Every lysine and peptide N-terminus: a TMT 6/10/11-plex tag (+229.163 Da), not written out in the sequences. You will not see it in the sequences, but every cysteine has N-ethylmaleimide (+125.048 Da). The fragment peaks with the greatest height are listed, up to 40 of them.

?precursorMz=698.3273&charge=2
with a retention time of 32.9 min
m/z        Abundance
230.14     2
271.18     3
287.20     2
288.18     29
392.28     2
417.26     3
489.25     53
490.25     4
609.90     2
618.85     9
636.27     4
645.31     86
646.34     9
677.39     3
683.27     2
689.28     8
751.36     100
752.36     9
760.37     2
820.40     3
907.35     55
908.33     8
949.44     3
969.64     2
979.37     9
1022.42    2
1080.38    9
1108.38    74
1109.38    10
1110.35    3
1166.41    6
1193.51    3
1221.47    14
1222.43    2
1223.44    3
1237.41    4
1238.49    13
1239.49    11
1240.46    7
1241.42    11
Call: GSDFDCELR [99%]
Chemical formula: C56[13C]4H91N14[15N]O21S
Theoretical neutral mass: 1394.6339 Da
Precursor mass error: +4.4 ppm
Backbone bonds with an ion: 8 of 8
From protein: Heterogeneous nuclear ribonucleoprotein K (Hnrnpk, P61979)
Taxon: Mus musculus
Neutral mass: 1394.640 Da
Residues the ladder does not order: none
Peak identities: y2-NH3 (271.18), b1 (287.20), y2 (288.18), y3 (417.26), b3 (489.25), b3 13C (490.25), b4 (636.27), y4 (645.31), y4 13C (646.34), p-H2O++ (689.28), b5 (751.36), b5 13C (752.36), y5 (760.37), y6 (907.35), y6 13C (908.33), b6 (979.37), y7 (1022.42), a7 (1080.38), b7 (1108.38), y8 (1109.38), y8 13C (1110.35), a8 (1193.51), b8 (1221.47), b8 13C (1222.43)

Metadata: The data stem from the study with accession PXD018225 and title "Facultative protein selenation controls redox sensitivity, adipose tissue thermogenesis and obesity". The sample analysed here came from Mus musculus. Digestion enzyme: trypsin. Fragment spectra were generated by CID and measured on LTQ Orbitrap Velos. Fragments were measured at unit resolution, so match them within 0.5 m/z.